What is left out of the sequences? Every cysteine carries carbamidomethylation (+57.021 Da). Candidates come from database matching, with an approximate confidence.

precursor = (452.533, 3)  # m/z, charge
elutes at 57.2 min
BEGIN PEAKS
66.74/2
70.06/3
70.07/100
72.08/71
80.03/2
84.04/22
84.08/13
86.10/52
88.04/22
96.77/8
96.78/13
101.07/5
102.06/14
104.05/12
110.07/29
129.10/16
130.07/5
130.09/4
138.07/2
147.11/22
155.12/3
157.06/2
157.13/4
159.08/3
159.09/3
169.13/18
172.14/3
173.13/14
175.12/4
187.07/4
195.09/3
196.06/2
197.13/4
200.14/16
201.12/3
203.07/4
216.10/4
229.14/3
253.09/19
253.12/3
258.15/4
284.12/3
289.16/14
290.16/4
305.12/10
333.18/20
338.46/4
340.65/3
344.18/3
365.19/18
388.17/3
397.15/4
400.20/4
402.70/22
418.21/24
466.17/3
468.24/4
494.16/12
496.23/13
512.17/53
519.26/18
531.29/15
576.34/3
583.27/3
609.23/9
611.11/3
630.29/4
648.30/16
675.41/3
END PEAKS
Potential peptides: {"HDSGDPVEWGEK": "99%"}
Modifications: none | Formula: C58H82N16O22 | Calculated mass: 1354.5790 Da | Cleavages seen: 8 of 11 | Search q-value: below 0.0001 | Protein: Nicotinate phosphoribosyltransferase (pncB, Q8XDE8) | Protein positions: 282-293 | Taxon: Escherichia coli | Stretches of unproven order: H1-D2, S3-G4, G10-E11
Assigned peaks: 70.07 [imm P], 72.08 [imm V], 84.04 [imm E-H2O], 84.08 [imm K-NH3], 88.04 [imm D], 102.06 [imm E], 110.07 [imm H], 129.10 [y1-H2O], 130.09 [y1-NH3], 147.11 [y1], 159.08 [int GE-CO], 159.09 [imm W], 169.13 [int PV-CO], 187.07 [int GE], 197.13 [int PV], 203.07 [int DS], 253.09 [b2], 258.15 [y2-H2O], 305.12 [b6²⁺], 333.18 [y3], 397.15 [b4], 494.16 [b5-H2O], 512.17 [b5], 519.26 [y4], 609.23 [b6], 630.29 [y5-H2O], 648.30 [y5]
Further peaks fit a co-eluting peptide: HGLGMSDQIENR/3 at m/z 452.88, with 175.12 [y1], 195.09 [b2], 289.16 [y2], 365.19 [b4], 418.21 [y3], 496.23 [b5], 531.29 [y4], 583.27 [b6]

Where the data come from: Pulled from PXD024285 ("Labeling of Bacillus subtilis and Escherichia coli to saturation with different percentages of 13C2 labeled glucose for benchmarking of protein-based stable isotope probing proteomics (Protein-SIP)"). Organisms in this study: Escherichia coli and Bacillus subtilis subsp. subtilis 6051-HGW. Sample details: strain: K12; material: cells; medium: M9 minimal medium with glucose; treatment: glucose-2-13C labeling; dose: 0% 13C2 glucose (natural abundance). Enzyme used for proteolysis: trypsin. Precursors were fragmented using HCD; instrument: Q Exactive Plus.